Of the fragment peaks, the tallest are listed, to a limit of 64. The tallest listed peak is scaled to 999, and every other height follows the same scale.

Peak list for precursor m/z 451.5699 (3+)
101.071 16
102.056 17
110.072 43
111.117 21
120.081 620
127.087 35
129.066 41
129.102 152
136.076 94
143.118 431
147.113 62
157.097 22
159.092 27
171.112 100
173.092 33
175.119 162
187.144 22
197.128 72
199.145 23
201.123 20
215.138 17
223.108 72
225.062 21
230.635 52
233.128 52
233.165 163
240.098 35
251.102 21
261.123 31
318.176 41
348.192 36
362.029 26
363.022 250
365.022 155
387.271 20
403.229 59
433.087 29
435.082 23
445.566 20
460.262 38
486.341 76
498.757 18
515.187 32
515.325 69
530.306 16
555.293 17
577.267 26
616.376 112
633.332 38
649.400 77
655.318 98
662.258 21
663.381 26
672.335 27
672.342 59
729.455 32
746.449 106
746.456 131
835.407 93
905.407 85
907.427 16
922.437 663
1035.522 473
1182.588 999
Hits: {"GLFISYPDRER": "secure"}
Mods: none
Molecular formula: C61H93N17O18
Precursor mass error: -0.4 ppm
Bonds covered: 7 of 10
Measured neutral mass: 1351.688 Da
Assigned peaks:
y1 175.12
y3 460.26
y3^2 230.64
y5 672.34
y6 835.41
y7 922.44
y8 1035.52
y9 1182.59
b2 171.11
y5-NH3 655.32
y7-NH3 905.41
a2 143.12
p-H2O^3 445.57
IS internal 201.12
SY-CO internal 223.11
YP-CO internal 233.13
SY internal 251.10
YP internal 261.12
FIS internal 348.19
Imm-E 102.06
Imm-F 120.08
Imm-Y 136.08

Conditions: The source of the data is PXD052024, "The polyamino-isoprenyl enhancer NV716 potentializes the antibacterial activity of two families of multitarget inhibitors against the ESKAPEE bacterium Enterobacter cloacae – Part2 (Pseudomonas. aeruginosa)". Species of origin: Pseudomonas aeruginosa BWHPSA046. Sample conditions: strain: PAO1; material: total cell lysate; extract: streptavidin enrichment of desthiobiotin-clicked proteins. Proteins were cut into peptides with trypsin. The experiment used Q Exactive Plus as its mass spectrometer. Where isotope peaks gave a fragment's charge, it was converted to its singly charged m/z.